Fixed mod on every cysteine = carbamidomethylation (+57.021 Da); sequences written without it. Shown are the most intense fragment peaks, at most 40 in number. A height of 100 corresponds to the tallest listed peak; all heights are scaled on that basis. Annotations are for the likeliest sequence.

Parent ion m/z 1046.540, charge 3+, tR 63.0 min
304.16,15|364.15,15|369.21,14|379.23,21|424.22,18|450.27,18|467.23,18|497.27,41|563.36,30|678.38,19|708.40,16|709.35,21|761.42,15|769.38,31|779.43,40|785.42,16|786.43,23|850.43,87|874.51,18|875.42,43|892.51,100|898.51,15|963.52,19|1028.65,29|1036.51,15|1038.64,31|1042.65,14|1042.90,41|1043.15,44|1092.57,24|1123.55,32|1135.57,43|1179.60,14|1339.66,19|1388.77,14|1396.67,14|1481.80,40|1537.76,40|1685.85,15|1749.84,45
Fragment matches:
- int(AIPS), 369.21
- int(PPAI), 379.23
- int(PPAIA), 450.27
- int(PSLAQ), 497.27
- int(PPAIAI), 563.36
- b7, 708.40
- b8-H2O, 761.42
- y15^2, 769.38
- b8, 779.43
- y8-CH4SO, 786.43
- y8, 850.43
- b9-H2O, 874.51
- y17^2, 875.42
- b9, 892.51
- y9, 963.52
- y22^2, 1123.55
- y11, 1135.57
- y13, 1339.66
- b14, 1388.77
- y15, 1537.76
- y17-CH4SO, 1685.85
- y17, 1749.84
Peptide call: TIDPPAIAIPSLAQPDPTGFGDIPTTM(+15.99)SVAK, very likely, 90%
Formula: C140H225N33O46S
Theoretical neutral mass: 3136.6002 Da
Intensity explained: 64%
Bond coverage: 9 of 30
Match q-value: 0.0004
Protein match: Slr1557 protein (slr1557, P74588)
Species: Synechocystis sp.
Precursor neutral mass: 3136.598 Da
Residues the ladder does not order: T1-I7, P10-Q14, P15-D16, P17-T18, G19-F20, G21-D22, P24-K31

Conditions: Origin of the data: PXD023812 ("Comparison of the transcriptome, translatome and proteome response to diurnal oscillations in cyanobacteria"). The biological source of the sample is Synechocystis sp. PCC 6803 substr. GT-I. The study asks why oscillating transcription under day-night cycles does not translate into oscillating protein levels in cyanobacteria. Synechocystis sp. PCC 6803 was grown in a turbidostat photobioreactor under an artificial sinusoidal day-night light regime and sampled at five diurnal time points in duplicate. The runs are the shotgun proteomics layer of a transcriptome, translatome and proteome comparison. Digestion enzyme: trypsin. How were the spectra acquired? On Q Exactive HF, using HCD.